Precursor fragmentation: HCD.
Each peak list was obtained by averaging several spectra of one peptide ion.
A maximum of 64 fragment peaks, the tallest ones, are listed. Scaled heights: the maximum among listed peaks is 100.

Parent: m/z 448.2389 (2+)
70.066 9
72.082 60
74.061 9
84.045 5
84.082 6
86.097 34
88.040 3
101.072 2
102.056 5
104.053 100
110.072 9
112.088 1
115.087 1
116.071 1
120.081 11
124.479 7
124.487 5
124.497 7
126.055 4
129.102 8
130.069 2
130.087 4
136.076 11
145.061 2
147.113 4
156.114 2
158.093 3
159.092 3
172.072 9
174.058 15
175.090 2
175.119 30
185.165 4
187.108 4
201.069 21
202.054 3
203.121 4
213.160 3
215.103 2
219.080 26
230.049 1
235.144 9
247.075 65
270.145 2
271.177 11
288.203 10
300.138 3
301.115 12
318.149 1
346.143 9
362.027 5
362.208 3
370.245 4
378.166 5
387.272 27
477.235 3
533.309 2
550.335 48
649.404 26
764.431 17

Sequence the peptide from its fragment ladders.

Precursor m/z 448.2389, charge 2+, neutral mass 894.463 Da.

y series | from C-terminus | start H2O + H+ (19.018):
y1 175.119: +156.101 = R
y2 288.203: +113.084 = L/I
y3 387.272: +99.069 = V
y4 550.335: +163.063 = Y
y5 649.404: +99.069 = V
y6 764.431: +115.027 = D
From the last y ion to the whole peptide (MH+): 131.04 = M

b-ion series, N-terminus onward, starting at 1.007 (a proton):
b2 247.075: +246.068 = a gap, perhaps D + M
b3 346.143: +99.068 = V

So the match is MDVYVIR, and its mass works out to 894.463 Da. Note that the steps do not separate L from I.

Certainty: firm
Fragment ions: {"72.082": "immonium V", "86.097": "immonium L/I", "88.040": "immonium D", "104.053": "immonium M", "112.088": "immonium R-NH3", "136.076": "immonium Y", "158.093": "y1-NH3", "175.119": "y1", "185.165": "internal VI-CO", "187.108": "internal DV-CO", "213.160": "internal VI", "215.103": "internal DV", "219.080": "a2", "247.075": "b2", "271.177": "y2-NH3", "288.203": "y2", "318.149": "a3", "346.143": "b3", "362.208": "internal VYV", "370.245": "y3-NH3", "378.166": "internal DVY", "387.272": "y3", "477.235": "internal DVYV", "533.309": "y4-NH3", "550.335": "y4", "649.404": "y5", "764.431": "y6"}